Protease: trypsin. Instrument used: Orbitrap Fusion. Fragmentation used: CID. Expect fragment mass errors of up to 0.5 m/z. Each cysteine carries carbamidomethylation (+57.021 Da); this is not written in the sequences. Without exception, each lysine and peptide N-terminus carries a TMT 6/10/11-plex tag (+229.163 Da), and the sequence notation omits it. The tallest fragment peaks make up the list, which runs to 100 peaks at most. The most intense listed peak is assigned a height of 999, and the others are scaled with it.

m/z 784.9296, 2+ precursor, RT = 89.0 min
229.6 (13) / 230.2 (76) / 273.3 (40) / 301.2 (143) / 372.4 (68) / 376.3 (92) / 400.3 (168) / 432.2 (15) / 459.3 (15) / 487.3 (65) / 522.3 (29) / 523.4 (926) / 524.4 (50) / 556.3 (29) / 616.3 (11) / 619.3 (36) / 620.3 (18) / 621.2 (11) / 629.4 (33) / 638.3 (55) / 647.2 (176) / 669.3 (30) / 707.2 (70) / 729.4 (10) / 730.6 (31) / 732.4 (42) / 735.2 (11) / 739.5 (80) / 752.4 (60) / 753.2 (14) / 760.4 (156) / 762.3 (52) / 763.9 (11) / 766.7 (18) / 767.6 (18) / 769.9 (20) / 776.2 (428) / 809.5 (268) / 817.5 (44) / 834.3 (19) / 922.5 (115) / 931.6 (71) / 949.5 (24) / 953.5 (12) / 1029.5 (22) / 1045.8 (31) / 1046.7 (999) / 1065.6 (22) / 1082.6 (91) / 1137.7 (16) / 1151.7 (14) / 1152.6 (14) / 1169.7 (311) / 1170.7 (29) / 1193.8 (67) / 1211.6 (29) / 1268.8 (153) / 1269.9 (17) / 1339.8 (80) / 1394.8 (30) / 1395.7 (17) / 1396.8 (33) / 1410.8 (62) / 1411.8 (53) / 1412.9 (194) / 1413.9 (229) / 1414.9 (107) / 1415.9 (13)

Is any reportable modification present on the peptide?
No.

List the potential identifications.
AVSCIGNDFK (prob. 99%)

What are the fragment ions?
mz,ion
376.3,y1
523.4,y2
638.3,y3
752.4,y4
809.5,y5
922.5,y6
1082.6,y7
1169.7,y8
1268.8,y9
301.2,b1
400.3,b2
487.3,b3
647.2,b4
760.4,b5
817.5,b6
931.6,b7
1046.7,b8
1193.8,b9
1065.6,y7-NH3
629.4,b4-H2O
1029.5,b8-NH3
273.3,a1
372.4,a2
619.3,a4
732.4,a5
776.2,p-H2O²⁺
524.4,y2 iso1
753.2,y4 iso1
1170.7,y8 iso1
1269.9,y9 iso1

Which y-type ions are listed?
y1, y2, y3, y4, y5, y6, y7, y8 and y9.